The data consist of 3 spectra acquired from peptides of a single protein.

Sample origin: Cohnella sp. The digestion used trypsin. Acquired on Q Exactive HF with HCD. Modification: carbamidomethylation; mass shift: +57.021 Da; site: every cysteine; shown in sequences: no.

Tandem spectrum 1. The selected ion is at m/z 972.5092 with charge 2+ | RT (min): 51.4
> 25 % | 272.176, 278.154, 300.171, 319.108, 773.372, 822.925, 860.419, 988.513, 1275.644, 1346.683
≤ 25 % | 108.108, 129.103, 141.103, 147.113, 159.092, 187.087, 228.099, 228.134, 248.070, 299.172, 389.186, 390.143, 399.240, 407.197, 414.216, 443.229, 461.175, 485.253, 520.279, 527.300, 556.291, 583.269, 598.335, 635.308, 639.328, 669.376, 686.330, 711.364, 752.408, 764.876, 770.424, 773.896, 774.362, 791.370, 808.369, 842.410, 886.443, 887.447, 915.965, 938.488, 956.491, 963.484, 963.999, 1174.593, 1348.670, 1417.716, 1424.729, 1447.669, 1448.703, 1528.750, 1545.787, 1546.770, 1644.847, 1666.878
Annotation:
  147.113 y1 +K
  278.154 y2 +M
  407.197 y3 +E
  520.279 y4 +I
  635.308 y5 +D
  860.419 y8 +PGA
  988.513 y9 +K
  1174.593 y10 +W
  1275.644 y11 +T
  1346.683 y12 +A
  1417.716 y13 +A
  1545.787 y14 +Q
  1644.847 y15 +V
  822.925 y15^2+
  915.965 y16^2+ +W
  300.171 b2 +IW
  399.240 b3 +V
  527.300 b4 +Q
  598.335 b5 +A
  669.376 b6 +A
  770.424 b7 +T
  956.491 b8 +W
  1424.729 b13
  1666.878 b15 +IE
  129.103 y1-H2O
  389.186 y3-H2O
  842.410 y8-H2O
  1528.750 y14-NH3
  764.876 y14-NH3^2+
  752.408 b7-H2O
  938.488 b8-H2O
  272.176 a2
  963.999 parent-NH3^2+
  228.134 int(VQ)
  299.172 int(VQA)
  414.216 int(WVQ)
  485.253 int(WVQA)
  583.269 int(PGADIE)
  159.092 W immonium
Proposed peptides:
1) IWVQAATWKPGADIEMK (prob. 99%)

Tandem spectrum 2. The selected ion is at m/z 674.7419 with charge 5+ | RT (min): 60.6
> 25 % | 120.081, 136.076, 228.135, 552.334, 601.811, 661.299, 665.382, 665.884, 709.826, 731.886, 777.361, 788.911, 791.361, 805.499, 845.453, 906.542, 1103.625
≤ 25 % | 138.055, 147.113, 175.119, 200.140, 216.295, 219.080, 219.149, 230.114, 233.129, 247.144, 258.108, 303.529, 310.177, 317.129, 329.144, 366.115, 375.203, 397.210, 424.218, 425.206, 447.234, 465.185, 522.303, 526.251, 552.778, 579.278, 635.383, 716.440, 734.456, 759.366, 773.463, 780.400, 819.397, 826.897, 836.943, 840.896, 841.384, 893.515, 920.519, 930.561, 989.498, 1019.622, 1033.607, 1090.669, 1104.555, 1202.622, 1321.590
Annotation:
  147.113 y1 +K
  310.177 y2 +Y
  447.234 y3 +H
  819.397 y6 +EDK
  989.498 y8 +GI
  1202.622 y10 +VN
  601.811 y10^2+
  731.886 y12^2+ +LF
  788.911 y13^2+ +N
  845.453 y14^2+ +I
  219.080 b2 +AM[+15.9949]
  366.115 b3 +M[+15.9949]
  465.185 b4 +V
  1321.590 b11
  661.299 b11^2+
  709.826 b12^2+ +P
  791.361 b13^2+ +Y
  840.896 b14^2+ +V
  780.400 y13-NH3^2+
  836.943 y14-NH3^2+
  375.203 int(NLF)
  120.081 F immonium
  136.076 Y immonium
Proposed peptides:
1) AM[+15.9949]M[+15.9949]VLNYLHTDPYVINLFVNGIEDKHYK (prob. 99%)

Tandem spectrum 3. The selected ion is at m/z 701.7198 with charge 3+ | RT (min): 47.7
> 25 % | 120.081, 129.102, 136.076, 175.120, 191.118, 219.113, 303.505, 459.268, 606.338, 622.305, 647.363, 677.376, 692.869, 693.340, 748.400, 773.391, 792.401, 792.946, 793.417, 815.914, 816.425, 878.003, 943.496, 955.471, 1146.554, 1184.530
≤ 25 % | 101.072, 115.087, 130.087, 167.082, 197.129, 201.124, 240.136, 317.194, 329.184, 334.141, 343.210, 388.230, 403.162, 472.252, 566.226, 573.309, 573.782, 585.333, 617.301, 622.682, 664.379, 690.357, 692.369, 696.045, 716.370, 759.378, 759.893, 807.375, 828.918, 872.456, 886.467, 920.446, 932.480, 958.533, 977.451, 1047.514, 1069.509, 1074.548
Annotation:
  175.120 y1 +R
  343.210 y3 +AP
  472.252 y4 +E
  585.333 y5 +L
  748.400 y6 +Y
  958.533 y8 +PL
  792.946 y13^2+
  878.003 y15^2+ +GI
  647.363 b6
  573.309 b10^2+
  872.456 b15-NH3^2+
  696.045 parent-NH3^3+
  101.072 Q immonium
  136.076 Y immonium
Proposed peptides:
1) YGQGIKDRLNPLYLEAPR (prob. 99%)

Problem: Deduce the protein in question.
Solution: ABC transporter substrate-binding protein (KB449_19570, A0ABT6TMN1, Cohnella hashimotonis).

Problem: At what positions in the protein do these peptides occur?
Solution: YGQGIKDRLNPLYLEAPR (156-173), IWVQAATWKPGADIEMK (328-344), AMMVLNYLHTDPYVINLFVNGIEDKHYK (385-412).

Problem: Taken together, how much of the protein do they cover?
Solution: They cover 63 of 538 residues (12%).